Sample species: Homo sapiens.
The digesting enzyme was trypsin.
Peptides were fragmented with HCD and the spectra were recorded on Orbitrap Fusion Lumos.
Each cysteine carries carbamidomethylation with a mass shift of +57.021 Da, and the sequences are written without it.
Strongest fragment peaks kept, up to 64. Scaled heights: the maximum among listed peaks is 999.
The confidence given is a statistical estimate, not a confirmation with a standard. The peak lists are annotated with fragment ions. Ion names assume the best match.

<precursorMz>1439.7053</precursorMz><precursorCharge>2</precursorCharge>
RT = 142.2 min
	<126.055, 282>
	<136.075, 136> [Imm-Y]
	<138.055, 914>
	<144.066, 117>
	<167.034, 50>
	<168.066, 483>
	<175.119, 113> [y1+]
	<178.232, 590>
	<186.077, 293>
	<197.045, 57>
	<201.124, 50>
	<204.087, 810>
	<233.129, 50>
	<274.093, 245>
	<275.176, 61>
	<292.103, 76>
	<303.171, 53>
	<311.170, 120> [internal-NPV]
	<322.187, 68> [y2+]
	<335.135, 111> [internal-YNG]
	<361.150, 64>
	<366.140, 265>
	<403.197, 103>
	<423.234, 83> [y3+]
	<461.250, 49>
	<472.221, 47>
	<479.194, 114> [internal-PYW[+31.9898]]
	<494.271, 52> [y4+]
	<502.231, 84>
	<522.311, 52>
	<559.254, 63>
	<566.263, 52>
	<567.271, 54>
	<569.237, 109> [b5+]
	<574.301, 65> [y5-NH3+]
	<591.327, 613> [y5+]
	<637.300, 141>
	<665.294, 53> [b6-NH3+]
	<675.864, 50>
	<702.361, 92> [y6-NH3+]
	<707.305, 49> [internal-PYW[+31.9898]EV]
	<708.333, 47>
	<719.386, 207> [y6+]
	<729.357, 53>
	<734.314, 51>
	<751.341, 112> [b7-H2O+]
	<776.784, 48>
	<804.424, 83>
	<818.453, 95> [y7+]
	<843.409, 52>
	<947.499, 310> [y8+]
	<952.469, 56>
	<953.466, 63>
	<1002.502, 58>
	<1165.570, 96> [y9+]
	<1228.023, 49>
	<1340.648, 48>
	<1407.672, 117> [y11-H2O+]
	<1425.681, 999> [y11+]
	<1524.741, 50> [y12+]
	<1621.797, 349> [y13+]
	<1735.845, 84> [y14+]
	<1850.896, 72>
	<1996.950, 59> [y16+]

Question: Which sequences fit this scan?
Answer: AYYNGISLFNNPVPYW[+31.9898]EVQPATFR
Match probability: 0.90
Not ruled out: n/a

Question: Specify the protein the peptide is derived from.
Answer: Biglycan (BGN, P21810), residues 330 to 353.

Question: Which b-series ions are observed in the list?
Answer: b5.

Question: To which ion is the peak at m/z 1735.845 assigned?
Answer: The m/z 1735.845 peak is y14+, meaning the last 14 residues (NPVPYWEVQPATFR), charge 1+.